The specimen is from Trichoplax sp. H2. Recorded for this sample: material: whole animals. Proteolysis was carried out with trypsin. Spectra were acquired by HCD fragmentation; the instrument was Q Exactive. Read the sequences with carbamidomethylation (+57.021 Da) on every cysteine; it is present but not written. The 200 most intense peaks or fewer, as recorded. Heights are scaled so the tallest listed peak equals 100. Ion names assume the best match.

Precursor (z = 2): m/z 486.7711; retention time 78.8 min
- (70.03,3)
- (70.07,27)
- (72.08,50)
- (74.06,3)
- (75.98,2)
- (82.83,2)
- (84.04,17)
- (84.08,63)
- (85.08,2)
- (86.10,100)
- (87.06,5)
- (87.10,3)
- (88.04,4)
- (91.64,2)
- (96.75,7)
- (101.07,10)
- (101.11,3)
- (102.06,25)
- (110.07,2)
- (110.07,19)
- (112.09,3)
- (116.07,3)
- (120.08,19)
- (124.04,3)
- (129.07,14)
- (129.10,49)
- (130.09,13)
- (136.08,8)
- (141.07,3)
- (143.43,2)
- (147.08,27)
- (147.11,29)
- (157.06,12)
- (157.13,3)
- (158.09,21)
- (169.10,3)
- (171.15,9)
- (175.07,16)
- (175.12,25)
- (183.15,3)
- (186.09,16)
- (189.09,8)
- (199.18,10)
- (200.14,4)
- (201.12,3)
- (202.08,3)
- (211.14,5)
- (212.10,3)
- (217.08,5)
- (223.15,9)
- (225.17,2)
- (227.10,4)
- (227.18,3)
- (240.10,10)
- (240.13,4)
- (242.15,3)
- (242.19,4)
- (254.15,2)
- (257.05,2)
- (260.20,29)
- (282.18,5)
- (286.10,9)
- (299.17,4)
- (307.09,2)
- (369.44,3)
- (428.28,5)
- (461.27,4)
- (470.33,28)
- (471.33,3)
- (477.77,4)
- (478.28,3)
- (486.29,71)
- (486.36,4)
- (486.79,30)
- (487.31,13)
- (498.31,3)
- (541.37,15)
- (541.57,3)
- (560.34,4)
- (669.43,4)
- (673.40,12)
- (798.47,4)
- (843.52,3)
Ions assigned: 70.07 is imm(P), 84.04 is imm(E-H2O), 84.08 is imm(K-NH3), 85.08 is imm(K-NH3) isotope, 86.10 is imm(L/I), 87.10 is imm(L/I) isotope, 101.07 is imm(Q), 101.11 is imm(K), 102.06 is imm(E), 129.10 is y1-H2O+, 130.09 is y1-NH3+, 147.08 is a2+, 147.11 is y1+, 157.06 is b2-H2O+, 175.07 is b2+, 242.19 is y2-H2O+, 260.20 is y2+, 282.18 is internal APL, 286.10 is b3-H2O+, 470.33 is y4+, 477.77 is precursor-H2O++, 478.28 is precursor-H2O++ isotope, 541.37 is y5+, 669.43 is y6+, 798.47 is y7+
Proposed sequence: SSEQAPLLK
Assignment confidence: 99%
Close rivals: n/a
Formula: C42H73N11O15; Calculated mass: 971.5288 Da; Explained intensity: 51%; Bond coverage: 6 of 8; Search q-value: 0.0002; Precursor neutral mass: 971.528 Da; Stretches of unproven order: P6-L7